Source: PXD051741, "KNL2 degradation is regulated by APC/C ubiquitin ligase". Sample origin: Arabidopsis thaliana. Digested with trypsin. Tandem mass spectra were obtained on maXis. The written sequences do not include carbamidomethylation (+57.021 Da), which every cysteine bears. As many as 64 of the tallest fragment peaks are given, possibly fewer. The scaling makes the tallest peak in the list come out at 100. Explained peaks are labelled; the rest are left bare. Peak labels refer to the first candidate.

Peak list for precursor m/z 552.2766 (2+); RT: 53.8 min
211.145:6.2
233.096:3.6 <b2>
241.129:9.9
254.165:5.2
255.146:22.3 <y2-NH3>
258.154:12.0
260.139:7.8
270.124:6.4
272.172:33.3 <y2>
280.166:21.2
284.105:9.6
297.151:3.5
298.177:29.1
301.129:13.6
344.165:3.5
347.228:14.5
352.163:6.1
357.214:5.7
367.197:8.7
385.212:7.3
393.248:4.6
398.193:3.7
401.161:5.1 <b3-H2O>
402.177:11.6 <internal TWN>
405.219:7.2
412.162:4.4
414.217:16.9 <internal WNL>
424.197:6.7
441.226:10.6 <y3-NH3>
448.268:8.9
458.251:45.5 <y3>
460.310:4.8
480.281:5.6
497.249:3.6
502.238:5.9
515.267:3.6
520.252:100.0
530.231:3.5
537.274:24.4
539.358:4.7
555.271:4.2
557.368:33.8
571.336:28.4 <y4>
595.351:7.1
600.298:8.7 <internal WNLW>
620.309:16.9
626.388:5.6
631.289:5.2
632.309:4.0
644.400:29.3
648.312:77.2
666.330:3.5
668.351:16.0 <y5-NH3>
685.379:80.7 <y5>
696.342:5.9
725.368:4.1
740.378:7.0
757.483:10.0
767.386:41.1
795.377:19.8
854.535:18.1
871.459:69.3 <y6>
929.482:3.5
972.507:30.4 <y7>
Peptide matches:
1. MTWNLWPR 99%
Precursor mass error: +0.4 ppm; Explained intensity: 37%; Bonds covered: 6 of 7; Observed mass: 1102.539 Da